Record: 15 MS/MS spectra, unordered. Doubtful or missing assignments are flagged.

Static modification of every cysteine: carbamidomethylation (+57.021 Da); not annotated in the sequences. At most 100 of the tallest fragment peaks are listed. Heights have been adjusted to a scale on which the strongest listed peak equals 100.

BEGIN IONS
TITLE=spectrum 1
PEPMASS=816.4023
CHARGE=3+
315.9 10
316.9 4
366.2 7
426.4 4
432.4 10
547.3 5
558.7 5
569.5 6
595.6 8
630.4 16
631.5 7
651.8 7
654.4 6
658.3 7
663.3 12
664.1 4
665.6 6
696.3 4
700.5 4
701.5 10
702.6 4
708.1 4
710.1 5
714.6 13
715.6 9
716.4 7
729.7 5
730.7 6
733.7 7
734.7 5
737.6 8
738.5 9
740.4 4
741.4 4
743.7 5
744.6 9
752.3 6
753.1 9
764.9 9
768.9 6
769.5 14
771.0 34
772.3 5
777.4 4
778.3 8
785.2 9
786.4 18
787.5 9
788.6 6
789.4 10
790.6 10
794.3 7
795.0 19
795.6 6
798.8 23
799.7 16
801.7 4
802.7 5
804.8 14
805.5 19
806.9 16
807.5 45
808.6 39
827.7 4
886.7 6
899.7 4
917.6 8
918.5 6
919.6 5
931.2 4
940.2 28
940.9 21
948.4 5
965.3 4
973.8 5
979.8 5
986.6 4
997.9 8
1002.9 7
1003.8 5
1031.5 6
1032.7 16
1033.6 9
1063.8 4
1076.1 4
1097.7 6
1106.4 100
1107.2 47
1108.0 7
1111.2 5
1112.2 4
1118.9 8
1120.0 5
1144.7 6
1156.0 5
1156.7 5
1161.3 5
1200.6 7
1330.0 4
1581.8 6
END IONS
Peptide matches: unassigned
Measured neutral mass: 2446.185 Da

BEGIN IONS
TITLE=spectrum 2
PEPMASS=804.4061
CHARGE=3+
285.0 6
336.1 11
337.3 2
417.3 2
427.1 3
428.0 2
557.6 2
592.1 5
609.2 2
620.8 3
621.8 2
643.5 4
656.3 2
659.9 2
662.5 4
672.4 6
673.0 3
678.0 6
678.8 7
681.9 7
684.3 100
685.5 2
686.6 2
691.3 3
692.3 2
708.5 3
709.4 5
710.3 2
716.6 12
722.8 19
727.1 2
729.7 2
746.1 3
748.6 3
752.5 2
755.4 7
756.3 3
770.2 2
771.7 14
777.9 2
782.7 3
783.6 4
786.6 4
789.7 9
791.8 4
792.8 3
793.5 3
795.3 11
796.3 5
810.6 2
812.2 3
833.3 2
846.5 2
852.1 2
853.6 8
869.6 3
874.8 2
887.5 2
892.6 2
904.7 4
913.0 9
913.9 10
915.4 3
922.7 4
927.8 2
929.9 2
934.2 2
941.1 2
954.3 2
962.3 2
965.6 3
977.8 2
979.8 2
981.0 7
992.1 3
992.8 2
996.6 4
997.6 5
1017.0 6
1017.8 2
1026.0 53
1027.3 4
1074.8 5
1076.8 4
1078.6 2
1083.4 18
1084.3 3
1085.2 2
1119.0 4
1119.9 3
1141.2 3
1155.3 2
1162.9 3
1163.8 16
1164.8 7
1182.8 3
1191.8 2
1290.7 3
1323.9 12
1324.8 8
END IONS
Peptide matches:
1. VFDPQSDKPSKWWTCFVKR | confident, 99%
Taxon: Mus musculus | Measured neutral mass: 2410.196 Da | Order not fixed by the main ion series: P4-Q5, D7-W13, C15-R19
Peak assignments:
* 684.3 = y16+++
* 1026.0 = y16++
* 722.8 = y17+++
* 1083.4 = y17++ or b10-H2O
* 771.7 = y18+++
* 716.6 = y17-H2O+++
* 913.0 = y14++
* 709.4 = y5
* 869.6 = y13++
* 810.6 = y6
* 710.3 = y5 isotope

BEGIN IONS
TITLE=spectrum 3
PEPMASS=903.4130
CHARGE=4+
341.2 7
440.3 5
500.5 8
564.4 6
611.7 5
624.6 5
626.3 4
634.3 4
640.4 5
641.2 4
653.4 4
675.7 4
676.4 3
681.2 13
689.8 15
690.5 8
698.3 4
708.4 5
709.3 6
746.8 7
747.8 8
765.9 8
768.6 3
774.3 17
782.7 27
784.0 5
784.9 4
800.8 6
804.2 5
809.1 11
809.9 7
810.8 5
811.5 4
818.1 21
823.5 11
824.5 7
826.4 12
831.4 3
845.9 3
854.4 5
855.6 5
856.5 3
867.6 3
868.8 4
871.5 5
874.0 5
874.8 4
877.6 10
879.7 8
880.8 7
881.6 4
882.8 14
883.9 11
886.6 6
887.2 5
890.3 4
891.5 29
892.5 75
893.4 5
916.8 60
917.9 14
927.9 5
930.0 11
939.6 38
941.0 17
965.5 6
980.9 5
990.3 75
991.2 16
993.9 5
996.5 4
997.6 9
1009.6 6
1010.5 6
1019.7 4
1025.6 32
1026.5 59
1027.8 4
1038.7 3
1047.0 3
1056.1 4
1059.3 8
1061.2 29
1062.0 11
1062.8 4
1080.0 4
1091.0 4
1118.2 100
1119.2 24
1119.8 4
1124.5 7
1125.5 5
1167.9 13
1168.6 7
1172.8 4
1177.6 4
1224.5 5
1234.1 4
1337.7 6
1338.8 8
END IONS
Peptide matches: no peptide assigned
Measured neutral mass: 3609.623 Da

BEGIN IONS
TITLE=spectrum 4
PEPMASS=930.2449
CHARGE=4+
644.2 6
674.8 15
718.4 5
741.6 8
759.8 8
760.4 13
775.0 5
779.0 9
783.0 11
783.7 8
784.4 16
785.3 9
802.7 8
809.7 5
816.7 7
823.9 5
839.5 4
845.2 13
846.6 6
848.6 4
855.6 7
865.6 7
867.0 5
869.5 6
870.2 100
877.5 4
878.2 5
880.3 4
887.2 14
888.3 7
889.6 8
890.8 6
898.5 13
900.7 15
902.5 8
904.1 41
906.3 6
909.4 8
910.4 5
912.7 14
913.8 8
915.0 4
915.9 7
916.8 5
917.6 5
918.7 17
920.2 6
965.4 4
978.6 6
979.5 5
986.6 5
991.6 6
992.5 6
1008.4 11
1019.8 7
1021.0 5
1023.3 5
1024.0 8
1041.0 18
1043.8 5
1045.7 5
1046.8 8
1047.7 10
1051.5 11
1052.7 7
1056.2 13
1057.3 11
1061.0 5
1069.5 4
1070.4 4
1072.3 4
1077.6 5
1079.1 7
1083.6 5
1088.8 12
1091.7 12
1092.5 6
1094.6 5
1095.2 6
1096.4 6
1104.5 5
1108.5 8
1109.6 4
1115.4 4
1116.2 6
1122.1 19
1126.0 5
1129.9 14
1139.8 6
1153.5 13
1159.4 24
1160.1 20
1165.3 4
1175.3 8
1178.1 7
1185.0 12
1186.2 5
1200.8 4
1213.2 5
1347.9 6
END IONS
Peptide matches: unknown
Measured neutral mass: 3716.950 Da

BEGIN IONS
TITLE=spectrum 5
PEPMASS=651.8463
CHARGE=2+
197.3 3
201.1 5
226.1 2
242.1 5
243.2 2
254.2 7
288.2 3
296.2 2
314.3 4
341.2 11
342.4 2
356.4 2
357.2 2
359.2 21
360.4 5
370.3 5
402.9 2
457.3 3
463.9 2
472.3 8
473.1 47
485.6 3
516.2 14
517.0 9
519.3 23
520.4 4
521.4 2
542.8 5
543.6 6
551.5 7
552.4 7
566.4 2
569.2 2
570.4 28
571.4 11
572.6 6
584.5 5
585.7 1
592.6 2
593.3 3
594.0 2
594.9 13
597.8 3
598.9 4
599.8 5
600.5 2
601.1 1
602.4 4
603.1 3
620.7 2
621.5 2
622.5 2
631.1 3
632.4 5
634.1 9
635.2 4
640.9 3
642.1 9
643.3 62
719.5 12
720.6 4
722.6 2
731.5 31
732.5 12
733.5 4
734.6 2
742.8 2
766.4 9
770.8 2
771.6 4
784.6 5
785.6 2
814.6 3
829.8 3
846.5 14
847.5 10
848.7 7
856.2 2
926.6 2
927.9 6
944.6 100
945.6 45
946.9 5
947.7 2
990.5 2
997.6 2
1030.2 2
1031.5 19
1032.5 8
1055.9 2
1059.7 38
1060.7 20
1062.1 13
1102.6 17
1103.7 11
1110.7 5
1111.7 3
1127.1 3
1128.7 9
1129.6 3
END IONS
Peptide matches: none found
Measured neutral mass: 1301.678 Da

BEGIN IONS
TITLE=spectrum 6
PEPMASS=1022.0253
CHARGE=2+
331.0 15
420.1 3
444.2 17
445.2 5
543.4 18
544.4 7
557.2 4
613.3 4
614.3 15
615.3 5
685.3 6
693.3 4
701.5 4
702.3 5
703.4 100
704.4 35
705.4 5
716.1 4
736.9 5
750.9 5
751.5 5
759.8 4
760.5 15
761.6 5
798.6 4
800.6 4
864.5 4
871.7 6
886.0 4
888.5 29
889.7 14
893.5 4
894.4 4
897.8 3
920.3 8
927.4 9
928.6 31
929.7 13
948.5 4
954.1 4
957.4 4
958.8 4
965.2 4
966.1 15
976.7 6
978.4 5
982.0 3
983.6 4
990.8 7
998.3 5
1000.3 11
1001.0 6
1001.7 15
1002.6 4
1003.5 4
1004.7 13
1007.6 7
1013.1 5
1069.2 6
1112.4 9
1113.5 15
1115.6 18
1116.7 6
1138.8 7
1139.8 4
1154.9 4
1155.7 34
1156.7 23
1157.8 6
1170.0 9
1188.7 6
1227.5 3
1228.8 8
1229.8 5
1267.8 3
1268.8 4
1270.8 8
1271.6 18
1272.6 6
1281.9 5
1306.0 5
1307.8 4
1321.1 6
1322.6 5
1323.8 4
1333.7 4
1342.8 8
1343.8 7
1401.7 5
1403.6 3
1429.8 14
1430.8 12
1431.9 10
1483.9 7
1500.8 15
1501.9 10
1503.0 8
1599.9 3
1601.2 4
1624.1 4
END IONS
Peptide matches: unassigned
Measured neutral mass: 2042.036 Da

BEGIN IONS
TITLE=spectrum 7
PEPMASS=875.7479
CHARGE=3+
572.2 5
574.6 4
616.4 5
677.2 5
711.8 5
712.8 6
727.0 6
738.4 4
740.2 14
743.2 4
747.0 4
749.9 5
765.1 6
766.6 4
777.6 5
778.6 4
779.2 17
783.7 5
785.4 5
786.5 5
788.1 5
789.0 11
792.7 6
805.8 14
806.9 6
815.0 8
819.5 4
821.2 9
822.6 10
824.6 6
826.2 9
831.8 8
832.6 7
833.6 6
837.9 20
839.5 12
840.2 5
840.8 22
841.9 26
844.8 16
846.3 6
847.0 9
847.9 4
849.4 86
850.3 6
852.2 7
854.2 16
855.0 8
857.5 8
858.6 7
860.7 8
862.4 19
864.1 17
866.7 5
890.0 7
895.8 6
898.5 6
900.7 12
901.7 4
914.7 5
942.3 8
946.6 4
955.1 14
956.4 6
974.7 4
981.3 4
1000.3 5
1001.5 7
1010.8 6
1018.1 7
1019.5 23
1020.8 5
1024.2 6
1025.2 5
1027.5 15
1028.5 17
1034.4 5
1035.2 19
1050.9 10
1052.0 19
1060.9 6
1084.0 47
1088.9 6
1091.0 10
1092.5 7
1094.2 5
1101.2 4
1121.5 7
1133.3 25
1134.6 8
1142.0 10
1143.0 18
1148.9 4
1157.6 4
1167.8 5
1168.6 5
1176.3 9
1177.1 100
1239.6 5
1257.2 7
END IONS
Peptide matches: unknown
Measured neutral mass: 2624.222 Da

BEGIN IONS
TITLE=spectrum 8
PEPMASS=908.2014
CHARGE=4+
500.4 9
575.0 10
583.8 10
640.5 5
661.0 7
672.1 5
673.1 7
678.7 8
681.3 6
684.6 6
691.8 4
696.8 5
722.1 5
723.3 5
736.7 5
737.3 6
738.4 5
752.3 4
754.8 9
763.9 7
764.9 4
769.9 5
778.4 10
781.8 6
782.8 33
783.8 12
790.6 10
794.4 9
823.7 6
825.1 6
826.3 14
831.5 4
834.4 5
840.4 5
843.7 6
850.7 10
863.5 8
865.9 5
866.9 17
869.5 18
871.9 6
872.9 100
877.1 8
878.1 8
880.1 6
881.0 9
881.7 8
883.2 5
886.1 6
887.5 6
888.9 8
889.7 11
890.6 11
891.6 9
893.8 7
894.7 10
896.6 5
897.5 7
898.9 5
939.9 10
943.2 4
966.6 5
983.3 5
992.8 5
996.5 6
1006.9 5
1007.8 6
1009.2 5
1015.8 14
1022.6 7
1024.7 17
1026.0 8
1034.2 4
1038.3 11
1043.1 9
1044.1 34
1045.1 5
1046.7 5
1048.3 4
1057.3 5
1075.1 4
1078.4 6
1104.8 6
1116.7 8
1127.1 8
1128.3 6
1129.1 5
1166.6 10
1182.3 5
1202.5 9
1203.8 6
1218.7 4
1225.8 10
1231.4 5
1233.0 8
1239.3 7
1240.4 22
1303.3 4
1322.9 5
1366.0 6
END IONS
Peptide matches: no reliable match
Measured neutral mass: 3628.776 Da

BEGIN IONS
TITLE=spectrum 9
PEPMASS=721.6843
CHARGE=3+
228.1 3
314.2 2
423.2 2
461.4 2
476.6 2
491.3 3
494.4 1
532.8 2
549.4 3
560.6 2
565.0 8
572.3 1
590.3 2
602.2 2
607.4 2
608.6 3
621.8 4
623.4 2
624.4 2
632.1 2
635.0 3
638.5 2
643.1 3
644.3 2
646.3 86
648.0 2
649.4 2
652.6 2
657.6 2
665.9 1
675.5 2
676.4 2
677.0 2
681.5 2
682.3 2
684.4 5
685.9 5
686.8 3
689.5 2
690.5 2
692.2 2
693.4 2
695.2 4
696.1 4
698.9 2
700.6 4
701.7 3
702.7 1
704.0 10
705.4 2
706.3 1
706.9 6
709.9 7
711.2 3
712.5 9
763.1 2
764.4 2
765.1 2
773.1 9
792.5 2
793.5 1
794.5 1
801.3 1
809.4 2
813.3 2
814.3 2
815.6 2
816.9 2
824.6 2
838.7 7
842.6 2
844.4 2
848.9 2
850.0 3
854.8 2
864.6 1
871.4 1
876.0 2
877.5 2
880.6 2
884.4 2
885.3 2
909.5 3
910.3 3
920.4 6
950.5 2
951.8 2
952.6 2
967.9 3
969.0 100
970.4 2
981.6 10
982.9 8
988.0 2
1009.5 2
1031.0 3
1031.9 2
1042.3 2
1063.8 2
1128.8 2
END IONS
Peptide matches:
1. FIM(ox)ESGAKGCEVVVS(ph)GKLR | tentative, 60%
Measured neutral mass: 2162.031 Da
Peak assignments:
* 704.0 = b13-H2O++
* 712.5 = b13++
* 565.0 = y10-H3PO4++
* 549.4 = b10++
* 657.6 = y12-H3PO4++
* 880.6 = b8

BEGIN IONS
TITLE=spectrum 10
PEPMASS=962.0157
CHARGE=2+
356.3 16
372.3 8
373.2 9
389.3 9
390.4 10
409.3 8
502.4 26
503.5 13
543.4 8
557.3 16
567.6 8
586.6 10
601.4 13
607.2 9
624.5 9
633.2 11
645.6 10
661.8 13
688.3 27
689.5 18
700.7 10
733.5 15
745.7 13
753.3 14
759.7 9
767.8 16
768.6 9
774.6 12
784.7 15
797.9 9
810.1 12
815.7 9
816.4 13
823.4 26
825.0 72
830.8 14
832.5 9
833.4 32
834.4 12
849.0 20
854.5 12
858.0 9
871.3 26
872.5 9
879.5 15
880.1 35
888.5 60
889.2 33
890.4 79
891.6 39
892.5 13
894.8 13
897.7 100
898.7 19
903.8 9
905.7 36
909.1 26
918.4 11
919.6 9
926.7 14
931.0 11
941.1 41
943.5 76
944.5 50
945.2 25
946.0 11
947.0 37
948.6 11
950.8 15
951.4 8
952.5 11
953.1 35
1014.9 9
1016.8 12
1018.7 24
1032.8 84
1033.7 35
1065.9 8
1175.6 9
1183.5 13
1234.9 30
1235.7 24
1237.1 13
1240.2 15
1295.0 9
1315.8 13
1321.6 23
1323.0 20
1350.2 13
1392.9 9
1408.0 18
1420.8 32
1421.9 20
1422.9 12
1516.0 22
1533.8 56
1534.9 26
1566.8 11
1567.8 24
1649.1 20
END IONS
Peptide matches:
1. KKVCGDSDKGFVVINQK selected as M+1 | confident, 98%
Taxon: Mus musculus | Measured neutral mass: 1922.017 Da (M+1 peak) | Order not fixed by the main ion series: C4-D6, S7-D8, G10-F11, N15-K17
Peak assignments:
* 897.7 = y16++
* 1032.8 = y9
* 890.4 = b8
* 888.5 = b16++ or y16-H2O++
* 1533.8 = b14
* 891.6 = b8 isotope
* 1033.7 = y9 isotope
* 1420.8 = b13
* 833.4 = y15++
* 1234.9 = y11
* 688.3 = b6
* 1534.9 = b14 isotope
* 502.4 = y4
* 1018.7 = b9
* 1235.7 = y11 isotope
* 1321.6 = b12
* 1421.9 = b13 isotope
* 356.3 = b3
* 601.4 = y5
* 1566.8 = y14
* 952.5 = parent-H2O++
* 700.7 = y6
* 389.3 = y3
* 372.3 = y3-NH3

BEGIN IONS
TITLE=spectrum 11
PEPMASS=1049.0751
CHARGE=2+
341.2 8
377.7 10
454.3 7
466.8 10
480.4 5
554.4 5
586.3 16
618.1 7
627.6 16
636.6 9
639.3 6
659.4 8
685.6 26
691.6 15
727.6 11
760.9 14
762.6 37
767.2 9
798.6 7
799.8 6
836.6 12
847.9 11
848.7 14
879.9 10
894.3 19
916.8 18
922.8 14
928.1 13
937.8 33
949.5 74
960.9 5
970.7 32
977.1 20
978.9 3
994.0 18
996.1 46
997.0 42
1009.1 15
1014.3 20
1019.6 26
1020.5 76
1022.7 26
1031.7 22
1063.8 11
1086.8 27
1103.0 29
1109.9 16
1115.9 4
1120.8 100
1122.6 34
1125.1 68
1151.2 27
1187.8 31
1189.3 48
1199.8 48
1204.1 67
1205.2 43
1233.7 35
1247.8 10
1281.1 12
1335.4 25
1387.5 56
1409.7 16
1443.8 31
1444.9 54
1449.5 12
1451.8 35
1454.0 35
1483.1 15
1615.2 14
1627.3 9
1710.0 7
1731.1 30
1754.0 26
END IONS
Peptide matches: unassigned
Measured neutral mass: 2096.136 Da

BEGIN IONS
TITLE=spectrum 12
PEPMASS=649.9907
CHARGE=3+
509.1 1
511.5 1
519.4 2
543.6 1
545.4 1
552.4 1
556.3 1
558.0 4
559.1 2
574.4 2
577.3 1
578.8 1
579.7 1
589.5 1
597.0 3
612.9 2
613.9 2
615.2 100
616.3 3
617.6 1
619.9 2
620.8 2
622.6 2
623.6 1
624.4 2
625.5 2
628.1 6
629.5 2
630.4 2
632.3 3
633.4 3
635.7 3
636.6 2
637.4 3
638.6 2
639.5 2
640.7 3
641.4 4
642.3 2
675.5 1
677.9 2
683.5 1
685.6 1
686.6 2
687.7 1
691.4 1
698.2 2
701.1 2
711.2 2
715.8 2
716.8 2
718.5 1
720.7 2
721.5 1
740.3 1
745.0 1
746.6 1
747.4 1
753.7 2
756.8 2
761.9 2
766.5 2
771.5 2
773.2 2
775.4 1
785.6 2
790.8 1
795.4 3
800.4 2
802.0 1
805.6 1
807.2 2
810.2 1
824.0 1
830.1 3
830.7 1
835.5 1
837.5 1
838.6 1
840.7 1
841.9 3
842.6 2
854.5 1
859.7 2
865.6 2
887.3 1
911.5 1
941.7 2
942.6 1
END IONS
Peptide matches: no confident match
Measured neutral mass: 1946.950 Da

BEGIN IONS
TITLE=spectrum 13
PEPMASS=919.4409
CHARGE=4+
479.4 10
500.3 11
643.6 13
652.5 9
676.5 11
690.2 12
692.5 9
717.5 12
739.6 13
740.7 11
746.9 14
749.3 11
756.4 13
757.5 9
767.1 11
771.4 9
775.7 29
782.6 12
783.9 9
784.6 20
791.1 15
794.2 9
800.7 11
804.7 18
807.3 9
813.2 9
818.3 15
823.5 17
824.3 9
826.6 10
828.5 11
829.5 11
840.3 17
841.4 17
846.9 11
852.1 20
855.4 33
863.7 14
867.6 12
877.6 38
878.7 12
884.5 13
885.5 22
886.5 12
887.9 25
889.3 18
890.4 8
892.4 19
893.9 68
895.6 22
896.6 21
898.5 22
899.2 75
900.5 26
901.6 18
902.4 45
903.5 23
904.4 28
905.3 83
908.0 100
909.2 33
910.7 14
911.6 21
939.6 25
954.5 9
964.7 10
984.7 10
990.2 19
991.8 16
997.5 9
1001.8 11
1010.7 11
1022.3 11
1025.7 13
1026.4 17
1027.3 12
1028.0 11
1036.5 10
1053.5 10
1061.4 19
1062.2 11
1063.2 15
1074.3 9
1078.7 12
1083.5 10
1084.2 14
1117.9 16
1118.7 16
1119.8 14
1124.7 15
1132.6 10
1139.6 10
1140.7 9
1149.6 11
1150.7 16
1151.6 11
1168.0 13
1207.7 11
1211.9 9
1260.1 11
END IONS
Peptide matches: no confident match
Measured neutral mass: 3673.734 Da

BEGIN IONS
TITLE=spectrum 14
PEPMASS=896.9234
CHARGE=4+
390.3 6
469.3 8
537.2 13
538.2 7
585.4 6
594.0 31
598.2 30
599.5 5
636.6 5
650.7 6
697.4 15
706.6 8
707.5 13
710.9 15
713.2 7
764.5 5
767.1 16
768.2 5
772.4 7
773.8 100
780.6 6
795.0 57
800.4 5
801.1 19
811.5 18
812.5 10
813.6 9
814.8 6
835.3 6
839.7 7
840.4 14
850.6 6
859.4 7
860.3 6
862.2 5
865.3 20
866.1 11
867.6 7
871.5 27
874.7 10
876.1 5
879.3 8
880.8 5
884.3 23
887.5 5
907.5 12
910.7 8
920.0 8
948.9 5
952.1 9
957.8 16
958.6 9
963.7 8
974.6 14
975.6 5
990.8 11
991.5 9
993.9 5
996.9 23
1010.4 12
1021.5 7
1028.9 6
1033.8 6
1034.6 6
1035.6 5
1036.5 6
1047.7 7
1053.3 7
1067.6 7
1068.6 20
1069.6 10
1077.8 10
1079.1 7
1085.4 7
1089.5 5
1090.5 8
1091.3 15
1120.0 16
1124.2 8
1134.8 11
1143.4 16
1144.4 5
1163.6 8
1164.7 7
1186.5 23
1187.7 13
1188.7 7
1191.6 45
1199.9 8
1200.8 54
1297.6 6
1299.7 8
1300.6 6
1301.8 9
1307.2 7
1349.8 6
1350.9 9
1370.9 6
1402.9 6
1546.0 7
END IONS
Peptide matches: none found
Measured neutral mass: 3583.664 Da

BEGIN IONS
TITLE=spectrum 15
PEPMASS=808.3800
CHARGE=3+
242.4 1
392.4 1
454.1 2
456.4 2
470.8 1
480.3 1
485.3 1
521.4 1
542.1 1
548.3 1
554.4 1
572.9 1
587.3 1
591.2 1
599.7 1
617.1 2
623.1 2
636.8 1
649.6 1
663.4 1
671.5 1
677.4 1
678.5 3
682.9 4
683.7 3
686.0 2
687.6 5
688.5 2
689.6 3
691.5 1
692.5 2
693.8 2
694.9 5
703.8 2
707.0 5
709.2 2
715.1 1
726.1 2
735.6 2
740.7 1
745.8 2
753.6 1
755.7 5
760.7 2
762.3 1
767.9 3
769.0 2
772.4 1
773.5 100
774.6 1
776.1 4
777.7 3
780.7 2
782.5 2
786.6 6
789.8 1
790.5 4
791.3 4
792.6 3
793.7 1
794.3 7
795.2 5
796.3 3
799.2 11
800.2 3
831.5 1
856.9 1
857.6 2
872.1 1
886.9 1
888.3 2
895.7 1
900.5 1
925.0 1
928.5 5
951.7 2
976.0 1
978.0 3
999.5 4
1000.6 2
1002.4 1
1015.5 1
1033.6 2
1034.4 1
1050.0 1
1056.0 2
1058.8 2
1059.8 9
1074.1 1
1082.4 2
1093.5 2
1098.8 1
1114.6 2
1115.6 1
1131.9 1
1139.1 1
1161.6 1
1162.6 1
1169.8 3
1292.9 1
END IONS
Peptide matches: not identified
Measured neutral mass: 2422.118 Da

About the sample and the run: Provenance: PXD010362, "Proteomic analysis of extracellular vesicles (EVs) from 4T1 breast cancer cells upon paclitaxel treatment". The material is from Mus musculus. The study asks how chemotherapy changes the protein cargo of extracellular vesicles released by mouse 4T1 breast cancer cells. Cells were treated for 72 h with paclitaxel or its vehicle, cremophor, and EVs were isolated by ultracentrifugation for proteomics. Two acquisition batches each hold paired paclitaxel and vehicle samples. EVs isolated from conditioned EV-depleted medium by sequential ultracentrifugation; 17 µg protein digested in solution, StageTip desalted; nano-RP LC (Ultimate 3000) coupled to LTQ Orbitrap Elite, LC-MS/MS. Which instrument? LTQ Orbitrap Elite. Expect fragment mass errors of up to 0.5 m/z.